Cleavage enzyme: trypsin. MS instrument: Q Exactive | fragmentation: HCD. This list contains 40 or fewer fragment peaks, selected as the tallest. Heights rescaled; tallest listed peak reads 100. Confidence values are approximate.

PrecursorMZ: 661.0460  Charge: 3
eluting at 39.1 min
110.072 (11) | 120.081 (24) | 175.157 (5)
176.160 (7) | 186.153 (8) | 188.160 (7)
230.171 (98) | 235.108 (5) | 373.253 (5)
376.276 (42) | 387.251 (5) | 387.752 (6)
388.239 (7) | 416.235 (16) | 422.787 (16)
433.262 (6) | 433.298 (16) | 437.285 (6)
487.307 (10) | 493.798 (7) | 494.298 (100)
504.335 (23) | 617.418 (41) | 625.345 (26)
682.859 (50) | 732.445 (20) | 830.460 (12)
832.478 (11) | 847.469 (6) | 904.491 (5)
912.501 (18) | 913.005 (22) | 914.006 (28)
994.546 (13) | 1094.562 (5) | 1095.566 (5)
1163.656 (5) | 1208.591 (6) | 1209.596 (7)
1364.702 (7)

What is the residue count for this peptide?
Length: 11 residues.

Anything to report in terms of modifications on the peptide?
Yes, the peptide is modified: a TMT 6/10/11-plex tag on the N-terminus, a TMT 6/10/11-plex tag on K3 and a TMT 6/10/11-plex tag on K11.

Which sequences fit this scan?
[TMT6plex]-GEK[TMT6plex]VDFDDIQK[TMT6plex]
Assignment confidence: 0.99

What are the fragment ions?
120.081 -> immonium F, 230.171 -> intact tag, 376.276 -> y1+, 387.251 -> b3++, 388.239 -> a2+, 416.235 -> b2+, 487.307 -> y2-NH3+, 494.298 -> b5++, 504.335 -> y2+, 617.418 -> y3+, 625.345 -> b7++, 682.859 -> b8++, 732.445 -> y4+, 847.469 -> y5+, 994.546 -> y6+, 1364.702 -> b8+

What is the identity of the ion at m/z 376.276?
The peak at m/z 376.276 belongs to y1+, i.e. the last residue (K), charge 1+.

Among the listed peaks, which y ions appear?
y1, y2, y3, y4, y5 and y6.

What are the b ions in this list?
b2, b3, b5, b7 and b8.